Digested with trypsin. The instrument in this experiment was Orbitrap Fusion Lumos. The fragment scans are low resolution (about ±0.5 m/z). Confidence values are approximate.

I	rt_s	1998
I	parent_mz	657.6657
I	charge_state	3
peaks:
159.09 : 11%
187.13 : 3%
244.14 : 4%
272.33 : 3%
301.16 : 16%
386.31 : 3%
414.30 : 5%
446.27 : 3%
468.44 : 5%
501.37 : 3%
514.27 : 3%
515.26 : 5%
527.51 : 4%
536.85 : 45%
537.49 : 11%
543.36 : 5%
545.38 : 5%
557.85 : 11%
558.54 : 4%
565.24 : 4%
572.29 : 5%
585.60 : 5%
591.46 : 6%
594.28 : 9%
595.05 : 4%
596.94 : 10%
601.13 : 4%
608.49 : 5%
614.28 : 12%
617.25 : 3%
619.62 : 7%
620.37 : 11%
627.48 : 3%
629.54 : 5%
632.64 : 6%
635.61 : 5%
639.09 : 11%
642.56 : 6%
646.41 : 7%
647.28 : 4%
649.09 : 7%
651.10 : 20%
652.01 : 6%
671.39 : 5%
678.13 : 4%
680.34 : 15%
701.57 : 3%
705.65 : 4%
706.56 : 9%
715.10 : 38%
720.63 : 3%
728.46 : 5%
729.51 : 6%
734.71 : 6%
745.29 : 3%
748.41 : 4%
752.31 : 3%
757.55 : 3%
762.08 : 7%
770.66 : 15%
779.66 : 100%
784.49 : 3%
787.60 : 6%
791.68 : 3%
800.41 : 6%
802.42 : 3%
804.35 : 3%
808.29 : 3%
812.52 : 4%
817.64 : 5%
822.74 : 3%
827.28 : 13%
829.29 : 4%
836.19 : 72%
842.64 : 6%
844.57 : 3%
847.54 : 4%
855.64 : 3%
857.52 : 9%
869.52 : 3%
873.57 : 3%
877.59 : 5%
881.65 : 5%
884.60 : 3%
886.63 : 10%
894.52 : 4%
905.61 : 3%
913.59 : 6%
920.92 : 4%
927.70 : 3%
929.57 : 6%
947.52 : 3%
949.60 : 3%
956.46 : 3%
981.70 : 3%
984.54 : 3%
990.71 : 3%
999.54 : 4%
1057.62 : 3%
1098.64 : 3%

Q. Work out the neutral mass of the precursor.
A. The neutral mass is 1969.975 Da, from (m/z − 1.00728) × 3.

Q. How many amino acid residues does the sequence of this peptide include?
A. Number of residues: 17.

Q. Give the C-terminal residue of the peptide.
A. That is arginine (R).

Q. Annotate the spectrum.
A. 680.34 [y6], 536.85 [y9^2+], 594.28 [y10^2+], 651.10 [y11^2+], 715.10 [y12^2+], 836.19 [y14^2+], 557.85 [y14^3+], 639.09 [y16^3+], 301.16 [b3], 414.30 [b4], 543.36 [b5], 671.39 [b6], 784.49 [b7], 596.94 [b10^2+], 770.66 [y13-H2O^2+], 779.66 [y13^2+ or y7], 827.28 [y14-H2O^2+ or y14-NH3^2+], 159.09 [imm(W)]

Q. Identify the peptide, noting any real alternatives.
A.
1) GGWLEQLDHRVPSSFSR - very high, 99%

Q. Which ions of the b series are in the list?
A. b3, b4, b5, b6, b7 and b10.